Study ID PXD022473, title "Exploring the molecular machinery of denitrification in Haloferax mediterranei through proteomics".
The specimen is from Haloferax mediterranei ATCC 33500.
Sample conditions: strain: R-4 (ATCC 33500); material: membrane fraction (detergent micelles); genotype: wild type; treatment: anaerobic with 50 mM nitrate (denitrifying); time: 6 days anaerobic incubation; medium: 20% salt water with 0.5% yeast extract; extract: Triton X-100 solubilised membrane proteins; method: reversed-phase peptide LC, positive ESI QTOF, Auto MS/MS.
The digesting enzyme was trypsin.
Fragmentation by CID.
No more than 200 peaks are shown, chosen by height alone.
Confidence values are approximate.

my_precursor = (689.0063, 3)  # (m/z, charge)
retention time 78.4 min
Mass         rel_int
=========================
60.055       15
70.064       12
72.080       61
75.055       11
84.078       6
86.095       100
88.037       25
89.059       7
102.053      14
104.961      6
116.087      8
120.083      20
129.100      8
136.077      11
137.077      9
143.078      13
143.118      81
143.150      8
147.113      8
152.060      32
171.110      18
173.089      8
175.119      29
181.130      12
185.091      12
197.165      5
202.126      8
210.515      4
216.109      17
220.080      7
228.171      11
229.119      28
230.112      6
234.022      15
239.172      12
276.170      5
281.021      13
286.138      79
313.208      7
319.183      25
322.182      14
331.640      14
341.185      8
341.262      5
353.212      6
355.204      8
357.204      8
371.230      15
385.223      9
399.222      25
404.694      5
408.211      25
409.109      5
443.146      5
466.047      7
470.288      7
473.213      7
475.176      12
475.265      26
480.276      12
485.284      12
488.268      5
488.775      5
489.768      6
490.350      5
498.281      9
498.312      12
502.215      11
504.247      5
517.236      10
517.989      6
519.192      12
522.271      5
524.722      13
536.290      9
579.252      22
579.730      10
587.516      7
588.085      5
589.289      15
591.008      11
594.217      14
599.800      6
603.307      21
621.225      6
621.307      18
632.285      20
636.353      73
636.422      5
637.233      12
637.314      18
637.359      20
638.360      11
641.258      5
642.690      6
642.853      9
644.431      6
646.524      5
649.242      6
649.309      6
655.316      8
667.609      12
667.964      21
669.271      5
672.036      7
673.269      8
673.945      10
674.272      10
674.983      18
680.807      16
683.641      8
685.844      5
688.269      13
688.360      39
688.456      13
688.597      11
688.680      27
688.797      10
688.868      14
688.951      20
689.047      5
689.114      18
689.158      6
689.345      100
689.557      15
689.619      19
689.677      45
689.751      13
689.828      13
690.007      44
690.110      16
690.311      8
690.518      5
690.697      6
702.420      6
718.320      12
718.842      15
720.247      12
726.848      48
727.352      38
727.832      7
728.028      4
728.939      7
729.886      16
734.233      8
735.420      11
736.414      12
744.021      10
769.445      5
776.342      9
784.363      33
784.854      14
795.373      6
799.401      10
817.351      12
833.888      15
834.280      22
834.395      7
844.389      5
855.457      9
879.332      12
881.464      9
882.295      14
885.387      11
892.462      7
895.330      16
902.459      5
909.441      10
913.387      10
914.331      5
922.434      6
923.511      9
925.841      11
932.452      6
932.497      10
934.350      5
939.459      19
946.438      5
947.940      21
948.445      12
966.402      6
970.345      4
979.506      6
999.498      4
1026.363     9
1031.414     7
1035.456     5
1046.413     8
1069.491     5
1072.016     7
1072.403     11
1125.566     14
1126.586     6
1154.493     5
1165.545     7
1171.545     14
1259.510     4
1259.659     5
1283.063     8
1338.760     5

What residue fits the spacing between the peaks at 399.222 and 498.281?
Peak-to-peak difference 99.059; matches valine (V), residue mass 99.068.

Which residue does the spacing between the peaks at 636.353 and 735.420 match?
Here the gap is 99.067, a match for valine (V) with its residue mass of 99.068.

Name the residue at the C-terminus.
Arginine (R)

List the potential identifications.
GIDLVDPDDFENVPGHGIR - 0.99

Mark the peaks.
70.064 imm(P)
72.080 imm(V)
86.095 imm(L/I)
88.037 imm(D)
102.053 imm(E)
120.083 imm(F)
143.118 a2
171.110 b2
175.119 y1
286.138 b3
399.222 b4
475.176 PDDF internal
480.276 b5-H2O
498.281 b5
522.271 y5-NH3
636.353 y6
718.320 y13-NH3++
726.848 y13++
727.352 y13++ 13C
735.420 y7
784.363 y14++
833.888 y15++
834.395 y15++ 13C
947.940 y17++
948.445 y17++ 13C
1069.491 b10-H2O
1125.566 y10

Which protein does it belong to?
ATPase P (copA3, I3R5L5), residues 598 to 616.

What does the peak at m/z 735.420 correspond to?
The ion y7 accounts for m/z 735.420: the last 7 residues (VPGHGIR), charge 1+.

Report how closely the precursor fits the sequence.
Calc. m/z 689.0044, error +2.8 ppm.